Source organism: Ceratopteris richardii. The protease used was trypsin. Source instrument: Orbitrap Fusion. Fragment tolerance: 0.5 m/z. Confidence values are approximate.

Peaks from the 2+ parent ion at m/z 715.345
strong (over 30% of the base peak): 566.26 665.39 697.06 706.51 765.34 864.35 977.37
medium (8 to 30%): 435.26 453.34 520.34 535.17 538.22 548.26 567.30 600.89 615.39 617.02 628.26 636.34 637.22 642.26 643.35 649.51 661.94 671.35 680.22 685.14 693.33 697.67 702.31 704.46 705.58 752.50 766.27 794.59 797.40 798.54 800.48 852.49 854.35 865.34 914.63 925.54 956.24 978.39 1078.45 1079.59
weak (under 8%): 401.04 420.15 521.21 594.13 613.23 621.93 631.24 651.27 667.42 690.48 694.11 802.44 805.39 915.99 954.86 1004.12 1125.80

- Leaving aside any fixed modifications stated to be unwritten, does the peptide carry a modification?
  No, none to report.

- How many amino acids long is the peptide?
  It has 13 residues.

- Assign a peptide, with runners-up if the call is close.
  FGFTLVETDDSAK - confident

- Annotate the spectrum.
    420.15 y4
  435.26 b4-H2O
  453.34 b4
  535.17 y5
  538.22 a5
  548.26 b5-H2O
  566.26 b5
  567.30 b5 isotope
  613.23 y11^2
  636.34 y6
  637.22 y6 isotope
  665.39 b6
  706.51 parent-H2O^2
  765.34 y7
  766.27 y7 isotope
  864.35 y8
  865.34 y8 isotope
  977.37 y9
  978.39 y9 isotope
  1078.45 y10
  1079.59 y10 isotope